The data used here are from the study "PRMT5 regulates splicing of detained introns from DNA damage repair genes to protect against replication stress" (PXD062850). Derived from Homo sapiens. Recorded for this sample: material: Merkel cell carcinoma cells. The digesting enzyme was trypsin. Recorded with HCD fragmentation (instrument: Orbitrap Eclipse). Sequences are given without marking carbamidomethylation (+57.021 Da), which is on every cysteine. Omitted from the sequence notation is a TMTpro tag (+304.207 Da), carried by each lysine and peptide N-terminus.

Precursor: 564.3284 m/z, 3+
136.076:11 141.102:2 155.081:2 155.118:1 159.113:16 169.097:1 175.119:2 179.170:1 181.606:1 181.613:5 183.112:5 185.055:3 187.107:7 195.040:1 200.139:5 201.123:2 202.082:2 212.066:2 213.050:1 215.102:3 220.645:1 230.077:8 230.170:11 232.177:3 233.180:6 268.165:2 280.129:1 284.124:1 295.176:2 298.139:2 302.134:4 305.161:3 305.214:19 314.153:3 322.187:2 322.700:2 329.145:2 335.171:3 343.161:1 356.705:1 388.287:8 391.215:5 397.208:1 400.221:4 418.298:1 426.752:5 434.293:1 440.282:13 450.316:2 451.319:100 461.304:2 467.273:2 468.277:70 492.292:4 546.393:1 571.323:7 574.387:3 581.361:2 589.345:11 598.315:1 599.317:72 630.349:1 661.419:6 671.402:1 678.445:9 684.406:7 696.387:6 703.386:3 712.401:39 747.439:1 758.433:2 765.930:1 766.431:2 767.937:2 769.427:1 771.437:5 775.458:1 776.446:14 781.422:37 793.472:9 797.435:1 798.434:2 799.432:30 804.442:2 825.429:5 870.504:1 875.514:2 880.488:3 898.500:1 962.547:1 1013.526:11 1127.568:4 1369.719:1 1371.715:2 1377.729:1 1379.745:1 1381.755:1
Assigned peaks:
m/z 451.319: y1 +K
m/z 678.445: y3 +NL
m/z 793.472: y4 +D
m/z 468.277: b1 +Y
m/z 599.317: b2 +M
m/z 712.401: b3 +L
m/z 799.432: b4 +S
m/z 898.500: b5 +V
m/z 1013.526: b6 +D
m/z 1127.568: b7 +N
m/z 434.293: y1-17
m/z 546.393: y2-18
m/z 661.419: y3-17
m/z 775.458: y4-18
m/z 776.446: y4-17
m/z 875.514: y5-17
m/z 962.547: y6-17
m/z 781.422: b4-18
m/z 880.488: b5-18
m/z 440.282: a1
m/z 571.323: a2
m/z 684.406: a3
m/z 771.437: a4
m/z 870.504: a5
m/z 159.113: internal-SV-28
m/z 169.097: internal-SV-18
m/z 183.112: internal-LS-18
m/z 187.107: internal-SV
m/z 201.123: internal-LS
m/z 202.082: internal-DN-28
m/z 215.102: internal-VD
m/z 230.077: internal-DN
m/z 284.124: internal-SVD-18
m/z 302.134: internal-SVD
m/z 329.145: internal-VDN
m/z 343.161: internal-DNL
m/z 136.076: immonium Y
m/z 305.214: cleaved tag
Leading candidate: YMLSVDNLK
Assignment confidence: 0.99
Other candidates: nothing close
Monoisotopic mass: 1689.9621 Da
Mass error: +0.8 ppm
Species: Homo sapiens